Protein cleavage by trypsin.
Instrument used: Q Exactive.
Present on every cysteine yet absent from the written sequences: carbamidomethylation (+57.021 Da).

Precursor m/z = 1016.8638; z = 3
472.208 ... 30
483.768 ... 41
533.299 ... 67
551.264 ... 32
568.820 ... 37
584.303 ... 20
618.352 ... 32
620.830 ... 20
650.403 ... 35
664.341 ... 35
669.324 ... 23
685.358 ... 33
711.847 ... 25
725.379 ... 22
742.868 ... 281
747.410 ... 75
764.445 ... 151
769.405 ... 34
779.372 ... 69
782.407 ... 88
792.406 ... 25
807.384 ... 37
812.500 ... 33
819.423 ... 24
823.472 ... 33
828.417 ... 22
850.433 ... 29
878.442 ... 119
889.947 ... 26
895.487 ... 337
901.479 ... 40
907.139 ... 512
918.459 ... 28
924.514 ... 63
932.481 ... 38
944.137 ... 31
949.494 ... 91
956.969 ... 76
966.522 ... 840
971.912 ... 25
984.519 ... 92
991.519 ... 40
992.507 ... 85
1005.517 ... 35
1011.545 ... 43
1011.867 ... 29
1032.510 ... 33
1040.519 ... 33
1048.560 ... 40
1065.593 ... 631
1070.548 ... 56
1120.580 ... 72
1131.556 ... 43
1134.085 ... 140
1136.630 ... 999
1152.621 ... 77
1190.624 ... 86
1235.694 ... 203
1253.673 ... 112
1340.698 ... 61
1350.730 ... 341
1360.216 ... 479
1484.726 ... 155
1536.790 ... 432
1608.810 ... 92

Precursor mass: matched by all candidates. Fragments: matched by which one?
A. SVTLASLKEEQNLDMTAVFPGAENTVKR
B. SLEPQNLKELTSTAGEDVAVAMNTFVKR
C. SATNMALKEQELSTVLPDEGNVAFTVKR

B, which is SLEPQNLKELTSTAGEDVAVAMNTFVKR. Counting the matched b and y ions gives 0 for A, 24 for B and 1 for C.

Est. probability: 99%
Fragment matches: {"1136.630": "y_10", "966.522": "y_8", "1065.593": "y_9", "907.139": "y_25^3", "1360.216": "y_25^2", "1536.790": "y_14", "1350.730": "y_12", "895.487": "y_7", "1235.694": "y_11", "764.445": "y_6", "1134.085": "y_21^2", "878.442": "y_7-17", "1253.673": "b_11", "949.494": "y_8-17", "782.407": "b_7", "1190.624": "y_22^2", "992.507": "b_19^2", "1152.621": "b_10", "956.969": "b_18^2", "747.410": "y_6-17", "533.299": "y_9^2", "1340.698": "b_12", "483.768": "y_8^2", "1048.560": "y_9-17", "568.820": "y_10^2", "1005.517": "y_19^2", "650.403": "y_5", "618.352": "y_11^2", "889.947": "y_17-17^2", "669.324": "b_6"}